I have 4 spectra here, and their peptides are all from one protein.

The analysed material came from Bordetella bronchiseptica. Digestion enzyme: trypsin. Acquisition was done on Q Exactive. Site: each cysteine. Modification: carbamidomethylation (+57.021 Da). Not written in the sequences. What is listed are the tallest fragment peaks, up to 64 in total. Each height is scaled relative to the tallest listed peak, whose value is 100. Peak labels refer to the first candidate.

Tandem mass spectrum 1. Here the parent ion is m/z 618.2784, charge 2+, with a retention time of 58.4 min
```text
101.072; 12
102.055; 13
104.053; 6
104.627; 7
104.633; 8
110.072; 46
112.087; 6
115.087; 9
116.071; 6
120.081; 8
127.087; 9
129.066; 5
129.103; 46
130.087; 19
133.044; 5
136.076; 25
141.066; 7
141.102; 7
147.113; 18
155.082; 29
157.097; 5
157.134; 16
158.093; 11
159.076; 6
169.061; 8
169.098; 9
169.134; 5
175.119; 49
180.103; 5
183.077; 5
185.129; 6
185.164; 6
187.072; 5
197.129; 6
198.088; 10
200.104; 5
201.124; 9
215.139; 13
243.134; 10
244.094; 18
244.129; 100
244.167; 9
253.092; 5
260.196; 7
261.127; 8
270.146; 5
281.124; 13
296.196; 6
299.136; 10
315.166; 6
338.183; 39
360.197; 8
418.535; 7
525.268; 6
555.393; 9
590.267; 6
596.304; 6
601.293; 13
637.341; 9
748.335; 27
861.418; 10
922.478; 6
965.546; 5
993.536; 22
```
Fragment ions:
175.119 → y1
110.072 → Imm-H
338.183 → y2
748.335 → y6
136.076 → Imm-Y
244.094 → b3
102.055 → a1
158.093 → y1-NH3
861.418 → y7
169.061 → b2-H2O
112.087 → Imm-R-NH3
159.076 → a2
590.267 → y4
104.053 → Imm-M
187.072 → b2
Putative peptide: EGGMISAHDYR (very high, 99%)

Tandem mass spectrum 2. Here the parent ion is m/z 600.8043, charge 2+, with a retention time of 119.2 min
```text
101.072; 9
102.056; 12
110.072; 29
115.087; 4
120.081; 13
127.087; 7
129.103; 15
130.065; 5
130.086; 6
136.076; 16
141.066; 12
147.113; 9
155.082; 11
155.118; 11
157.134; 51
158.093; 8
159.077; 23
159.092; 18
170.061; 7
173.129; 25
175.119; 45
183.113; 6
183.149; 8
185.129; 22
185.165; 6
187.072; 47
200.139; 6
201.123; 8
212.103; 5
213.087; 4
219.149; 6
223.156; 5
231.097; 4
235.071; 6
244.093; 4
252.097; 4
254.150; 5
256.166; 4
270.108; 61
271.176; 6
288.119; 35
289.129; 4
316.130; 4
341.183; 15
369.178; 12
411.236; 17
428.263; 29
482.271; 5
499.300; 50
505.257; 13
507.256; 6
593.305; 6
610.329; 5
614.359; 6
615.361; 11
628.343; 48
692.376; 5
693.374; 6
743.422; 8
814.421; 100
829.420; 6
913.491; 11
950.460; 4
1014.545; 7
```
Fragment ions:
814.421 → y7
270.108 → b3-H2O
499.300 → y5
628.343 → y6
187.072 → b2
175.119 → y1
288.119 → b3
428.263 → y4
173.129 → internal TV-CO
159.077 → a2
159.092 → Imm-W
411.236 → y4-NH3
102.056 → Imm-E
369.178 → b4-H2O
913.491 → y8
155.082 → internal PG
158.093 → y1-NH3
201.123 → internal TV
1014.545 → y9
127.087 → internal PG-CO
183.113 → internal TV-H2O
482.271 → y5-NH3
610.329 → y6-H2O
254.150 → internal PGV
213.087 → internal ET-H2O
231.097 → internal ET
316.130 → internal WE
Putative peptide: GETVWEAPGVR (very high, 99%)

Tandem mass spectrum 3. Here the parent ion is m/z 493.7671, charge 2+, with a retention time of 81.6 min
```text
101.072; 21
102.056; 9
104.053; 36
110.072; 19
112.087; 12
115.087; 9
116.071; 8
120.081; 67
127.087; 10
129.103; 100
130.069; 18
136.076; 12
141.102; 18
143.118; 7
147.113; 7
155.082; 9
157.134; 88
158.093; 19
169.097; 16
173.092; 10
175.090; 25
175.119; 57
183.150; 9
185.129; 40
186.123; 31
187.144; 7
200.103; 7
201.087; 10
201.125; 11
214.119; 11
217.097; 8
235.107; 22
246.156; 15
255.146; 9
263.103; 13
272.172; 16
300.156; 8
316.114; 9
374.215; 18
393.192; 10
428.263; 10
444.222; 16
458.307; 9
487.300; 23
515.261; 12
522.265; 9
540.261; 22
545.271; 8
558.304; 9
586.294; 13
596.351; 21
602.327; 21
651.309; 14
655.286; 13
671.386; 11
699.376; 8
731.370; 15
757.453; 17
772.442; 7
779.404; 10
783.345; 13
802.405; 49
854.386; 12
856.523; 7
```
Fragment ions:
157.134 → a2
175.119 → y1
802.405 → y8
185.129 → b2
487.300 → y5
602.327 → y6
158.093 → y1-NH3
374.215 → y4
731.370 → y7
112.087 → Imm-R-NH3
393.192 → y8-NH3 2+
316.114 → internal AED
102.056 → Imm-E
300.156 → internal DIA
200.103 → internal AAG
Putative peptide: AIAEDIAAGR (very high, 99%)
Likely interfering peptide: RATDAALKEFEAR (3+), giving y2 246.156, b4 444.222, b5 515.261, y4 522.265, b6 586.294, y5 651.309, b7 699.376, y6 779.404

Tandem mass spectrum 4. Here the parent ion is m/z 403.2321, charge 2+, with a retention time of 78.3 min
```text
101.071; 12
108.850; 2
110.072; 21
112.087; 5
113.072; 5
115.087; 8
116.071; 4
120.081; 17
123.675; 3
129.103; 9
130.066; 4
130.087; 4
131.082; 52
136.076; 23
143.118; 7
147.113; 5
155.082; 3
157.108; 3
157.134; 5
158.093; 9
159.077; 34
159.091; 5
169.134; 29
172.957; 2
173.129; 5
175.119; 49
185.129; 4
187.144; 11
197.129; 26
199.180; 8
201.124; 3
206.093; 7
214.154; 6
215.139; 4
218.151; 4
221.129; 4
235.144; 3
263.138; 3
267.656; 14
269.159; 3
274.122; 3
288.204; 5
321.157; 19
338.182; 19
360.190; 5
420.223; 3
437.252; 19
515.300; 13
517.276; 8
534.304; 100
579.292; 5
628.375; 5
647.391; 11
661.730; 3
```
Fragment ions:
534.304 → y4
131.082 → a2
175.119 → y1
159.077 → b2
169.134 → internal PV-CO
197.129 → internal PV
136.076 → Imm-Y
437.252 → y3
338.182 → y2
321.157 → y2-NH3
267.656 → y4 2+
647.391 → y5
158.093 → y1-NH3
517.276 → y4-NH3
112.087 → Imm-R-NH3
157.134 → internal AL-CO
360.190 → internal PVY
185.129 → internal AL
420.223 → y3-NH3
157.108 → y1-H2O
235.144 → internal VY-CO
263.138 → internal VY
Putative peptide: SALPVYR (very high, 99%)

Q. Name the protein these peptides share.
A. 3-hydroxyacyl-CoA dehydrogenase, NAD binding domain protein (L490_1573, A0ABR4RGH4).

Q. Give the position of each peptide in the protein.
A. AIAEDIAAGR (401-410), SALPVYR (447-453), GETVWEAPGVR (470-480), EGGMISAHDYR (728-738).

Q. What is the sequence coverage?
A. 5% of the sequence (39 out of 796 residues).